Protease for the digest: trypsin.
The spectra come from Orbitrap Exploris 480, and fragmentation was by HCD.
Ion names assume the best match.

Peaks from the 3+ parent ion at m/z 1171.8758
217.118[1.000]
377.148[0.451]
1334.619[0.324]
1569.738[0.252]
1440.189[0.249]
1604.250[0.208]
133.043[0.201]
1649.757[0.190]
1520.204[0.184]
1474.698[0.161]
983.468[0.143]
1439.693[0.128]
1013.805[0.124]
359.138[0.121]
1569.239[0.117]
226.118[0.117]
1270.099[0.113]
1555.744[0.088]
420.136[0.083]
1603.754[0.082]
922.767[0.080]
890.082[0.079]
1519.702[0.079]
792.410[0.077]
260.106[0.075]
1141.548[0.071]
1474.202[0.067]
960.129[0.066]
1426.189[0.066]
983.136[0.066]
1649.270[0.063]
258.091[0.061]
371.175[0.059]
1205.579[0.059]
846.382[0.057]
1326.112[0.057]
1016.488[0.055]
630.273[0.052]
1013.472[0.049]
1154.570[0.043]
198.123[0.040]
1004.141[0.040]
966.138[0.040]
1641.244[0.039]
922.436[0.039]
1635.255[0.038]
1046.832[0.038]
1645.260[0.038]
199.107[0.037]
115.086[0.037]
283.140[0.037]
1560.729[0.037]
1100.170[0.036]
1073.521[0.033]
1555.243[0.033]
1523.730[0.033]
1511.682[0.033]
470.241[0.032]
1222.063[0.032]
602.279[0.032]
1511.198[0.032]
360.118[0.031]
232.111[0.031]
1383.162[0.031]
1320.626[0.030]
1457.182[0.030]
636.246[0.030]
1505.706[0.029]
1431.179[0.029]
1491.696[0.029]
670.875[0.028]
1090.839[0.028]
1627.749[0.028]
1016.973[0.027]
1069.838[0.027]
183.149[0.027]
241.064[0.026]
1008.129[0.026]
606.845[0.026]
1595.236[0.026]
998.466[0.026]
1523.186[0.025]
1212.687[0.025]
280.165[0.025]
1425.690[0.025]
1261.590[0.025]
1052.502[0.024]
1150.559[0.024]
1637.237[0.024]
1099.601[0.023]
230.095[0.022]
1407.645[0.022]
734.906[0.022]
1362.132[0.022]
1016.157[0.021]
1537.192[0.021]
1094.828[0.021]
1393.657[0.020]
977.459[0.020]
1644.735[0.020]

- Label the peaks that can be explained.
  y(2)+ (217.12) | y(3)+ (377.15) | y(5)+ (636.25) | y(7)+ (846.38) | b(2)+ (226.12) | b(3)+ (283.14) | b(7)+ (792.41) | b(10)+ (1099.60) | b(11)+ (1212.69) | b(11)++ (606.85) | b(12)++ (670.88) | b(13)++ (734.91) | b(19)++ (1141.55) | b(20)++ (1205.58) | b(21)++ (1270.10) | b(22)++ (1334.62) | b(24)++ (1439.69) | b(25)++ (1519.70) | b(26)++ (1569.24) | y(2)-H2O+ (199.11) | y(3)-H2O+ (359.14) | b(21)-NH3++ (1261.59) | b(22)-NH3++ (1326.11) | b(24)-NH3++ (1431.18) | b(25)-NH3++ (1511.20) | b(26)-NH3++ (1560.73) | a(2)+ (198.12) | int C(+57.02)P-CO (230.10) | int C(+57.02)V-CO (232.11) | int C(+57.02)P (258.09) | int C(+57.02)V (260.11) | int PLC(+57.02) (371.18) | int C(+57.02)VC(+57.02) (420.14) | int PLC(+57.02)V (470.24) | int PLC(+57.02)VC(+57.02) (630.27) | imm. C(cam) (133.04) | b(24)++ isotope (1440.19) | b(25)++ isotope (1520.20) | b(26)++ isotope (1569.74)

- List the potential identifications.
  PQGPQQRPPLLQQC(+57.02)C(+57.02)NELHQEEPLC(+57.02)VC(+57.02)PT
Posterior probability: 99%

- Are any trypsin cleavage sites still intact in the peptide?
  Zero missed sites.

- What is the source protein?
  Napin-2 (P01090, Brassica napus), residues 92 to 120 (other genes whose proteins hold it: 15).

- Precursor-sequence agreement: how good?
  The error is -0.1 ppm, given a calculated m/z of 1171.8759.

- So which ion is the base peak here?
  Ion y(2)+ is the peak at m/z 217.118: the last 2 residues (PT), charge 1+.